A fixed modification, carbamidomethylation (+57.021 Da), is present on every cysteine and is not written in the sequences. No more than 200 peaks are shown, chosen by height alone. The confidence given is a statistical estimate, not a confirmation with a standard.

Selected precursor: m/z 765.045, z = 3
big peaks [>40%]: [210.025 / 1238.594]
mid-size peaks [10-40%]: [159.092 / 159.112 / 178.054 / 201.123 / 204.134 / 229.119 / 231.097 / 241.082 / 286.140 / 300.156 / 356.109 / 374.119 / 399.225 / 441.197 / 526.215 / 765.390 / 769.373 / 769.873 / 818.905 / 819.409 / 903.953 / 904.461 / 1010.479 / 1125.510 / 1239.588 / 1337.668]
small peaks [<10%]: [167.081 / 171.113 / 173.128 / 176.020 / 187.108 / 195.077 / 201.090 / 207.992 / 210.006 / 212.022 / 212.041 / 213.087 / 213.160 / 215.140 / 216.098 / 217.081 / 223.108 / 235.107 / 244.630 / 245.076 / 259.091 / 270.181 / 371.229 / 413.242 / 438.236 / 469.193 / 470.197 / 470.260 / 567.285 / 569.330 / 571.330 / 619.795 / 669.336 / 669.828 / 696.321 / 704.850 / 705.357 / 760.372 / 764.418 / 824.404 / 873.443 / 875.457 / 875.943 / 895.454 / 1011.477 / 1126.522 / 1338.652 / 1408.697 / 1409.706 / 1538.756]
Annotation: [(1238.594, "y11"), (1125.510, "y10"), (526.215, "b5-H2O"), (818.905, "y15 2+"), (356.109, "b3-H2O"), (769.373, "y14 2+"), (904.461, "y17 2+ isotope"), (241.082, "b2-H2O"), (903.953, "y17 2+"), (1337.668, "y12"), (769.873, "y14 2+ isotope"), (229.119, "int. DL"), (231.097, "a2"), (819.409, "y15 2+ isotope"), (204.134, "y2"), (1010.479, "y9"), (300.156, "int. VEA"), (1239.588, "y11 isotope"), (286.140, "int. DLG"), (201.123, "int. DL-CO"), (374.119, "b3"), (399.225, "int. DLGL"), (1408.697, "y13"), (1126.522, "y10 isotope"), (875.457, "y16 2+"), (438.236, "y4"), (704.850, "y13 2+"), (1409.706, "y13 isotope"), (469.193, "b4-H2O"), (187.108, "y2-NH3"), (895.454, "y8"), (669.336, "y12 2+"), (705.357, "y13 2+ isotope"), (696.321, "y6"), (217.081, "int. ED-CO"), (824.404, "y7"), (413.242, "int. LVEA"), (760.372, "y14-H2O 2+"), (619.795, "y11 2+"), (259.091, "b2"), (213.160, "int. LV"), (171.113, "int. LG"), (270.181, "int. GLV"), (1011.477, "y9 isotope"), (470.197, "b4-H2O isotope"), (245.076, "int. ED"), (567.285, "y5"), (235.107, "int. YA")]
Leading candidate: EEDLGLVEAVLDDAKEEYAGK (confidence 90%)
Elemental formula: C99H157N23O39
Calculated mass: 2292.1009 Da
Share of listed intensity explained: 68%
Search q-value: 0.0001

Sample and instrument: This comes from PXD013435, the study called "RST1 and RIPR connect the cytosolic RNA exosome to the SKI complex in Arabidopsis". The sample is from Arabidopsis thaliana. Flower buds lysed in Tris/NaCl/Triton buffer; anti-GFP (or anti-HA control) magnetic microbead IP on MACS columns; on-bead elution, trypsin digestion; nanoLC-MS/MS on EASY-nLC 1000 with Q Exactive Plus. Conditions of this sample: strain: Col-0; material: flower buds. Digestion of the proteins employed trypsin.